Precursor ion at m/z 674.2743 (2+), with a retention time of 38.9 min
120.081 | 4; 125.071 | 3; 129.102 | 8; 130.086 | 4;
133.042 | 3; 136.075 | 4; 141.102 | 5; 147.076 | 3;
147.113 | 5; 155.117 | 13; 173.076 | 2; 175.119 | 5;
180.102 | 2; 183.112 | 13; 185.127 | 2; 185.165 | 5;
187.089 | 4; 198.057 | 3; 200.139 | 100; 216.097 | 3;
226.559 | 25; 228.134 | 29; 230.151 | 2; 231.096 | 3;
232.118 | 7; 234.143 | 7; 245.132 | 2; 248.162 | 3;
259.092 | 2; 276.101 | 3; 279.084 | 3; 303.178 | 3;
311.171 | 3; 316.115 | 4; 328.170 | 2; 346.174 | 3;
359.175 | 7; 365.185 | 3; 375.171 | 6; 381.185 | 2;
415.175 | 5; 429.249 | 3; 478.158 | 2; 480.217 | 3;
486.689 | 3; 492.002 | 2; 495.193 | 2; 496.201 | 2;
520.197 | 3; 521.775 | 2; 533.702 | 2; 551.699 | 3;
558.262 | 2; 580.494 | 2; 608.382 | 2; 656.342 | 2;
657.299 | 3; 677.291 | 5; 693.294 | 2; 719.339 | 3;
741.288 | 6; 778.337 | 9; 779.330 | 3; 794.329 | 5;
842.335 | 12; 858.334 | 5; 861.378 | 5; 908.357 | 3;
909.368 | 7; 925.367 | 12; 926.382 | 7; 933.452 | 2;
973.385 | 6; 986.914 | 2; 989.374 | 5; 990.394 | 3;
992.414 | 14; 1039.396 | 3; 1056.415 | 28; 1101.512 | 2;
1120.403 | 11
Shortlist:
  NIMM[Oxidation]TNM[Oxidation]DMSK (80%)
  NIMM[Oxidation]TNMDM[Oxidation]SK (10%)
  NIM[Oxidation]MTNM[Oxidation]DMSK (5%)
The doubt is over which residue is modified.
Source protein: Flagellin (Ferpe_1849, H9UEF6); Protein's organism: Fervidobacterium pennivorans; Measured neutral mass: 1346.534 Da
Fragment ions (top candidate): 129.102: y1-H2O, 130.086: y1-NH3, 147.113: y1, 200.139: a2, 228.134: b2, 234.143: y2, 359.175: b3, 365.185: y3, 478.158: internal TNM[Oxidation]D, 480.217: y4, 495.193: y8++, 551.699: y9-H2O++, 657.299: b6-CH4SO, 677.291: y6-CH4SO, 741.288: y6, 778.337: y7-CH4SO, 842.335: y7, 989.374: y8, 1056.415: y9-CH4SO, 1120.403: y9

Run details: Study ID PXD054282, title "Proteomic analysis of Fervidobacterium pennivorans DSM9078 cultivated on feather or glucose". Organism(s): Fervidobacterium pennivorans DSM 9078. The sample: strain: DSM 9078; genome: CP003260. Protease for the digest: trypsin. The peptides were measured on Orbitrap Exploris 480.